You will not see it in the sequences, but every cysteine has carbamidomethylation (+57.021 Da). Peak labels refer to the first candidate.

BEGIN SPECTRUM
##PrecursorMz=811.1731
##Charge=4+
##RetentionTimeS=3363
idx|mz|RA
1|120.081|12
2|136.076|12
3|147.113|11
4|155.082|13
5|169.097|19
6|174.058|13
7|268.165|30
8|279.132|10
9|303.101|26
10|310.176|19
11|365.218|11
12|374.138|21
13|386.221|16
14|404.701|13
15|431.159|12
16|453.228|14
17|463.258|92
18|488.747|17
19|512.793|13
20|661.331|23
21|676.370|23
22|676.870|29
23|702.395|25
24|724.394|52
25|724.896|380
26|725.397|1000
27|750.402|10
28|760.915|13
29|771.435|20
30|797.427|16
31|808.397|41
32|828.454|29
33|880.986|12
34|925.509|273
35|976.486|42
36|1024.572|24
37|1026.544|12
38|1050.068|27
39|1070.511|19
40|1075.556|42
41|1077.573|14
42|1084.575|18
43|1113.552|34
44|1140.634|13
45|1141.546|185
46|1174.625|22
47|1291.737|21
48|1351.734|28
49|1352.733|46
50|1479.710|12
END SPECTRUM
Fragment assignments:
- 771.435: y7
- 386.221: y7++
- 828.454: y8 +G
- 925.509: y9 +P
- 463.258: y9++
- 1024.572: y10 +V
- 512.793: y10++
- 1291.737: y13 +PAV
- 880.986: y17++
- 1050.068: y21++
- 174.058: b1 +[+42.0106]-M
- 303.101: b2 +E
- 374.138: b3 +A
- 431.159: b4 +G
- 268.165: internal PAV
- 120.081: Imm-F
Ranked matches:
  [+42.0106]-MEAGPW[+15.9949]RVSAPPSGPPQFPAVVPGPSLEVAR | 75%
  [+42.0106]-MEAGP[+15.9949]WRVSAPPSGPPQFPAVVPGPSLEVAR | 5%

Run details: The sample is from Homo sapiens. The peptides come from proteins digested with trypsin. Frag. method: HCD.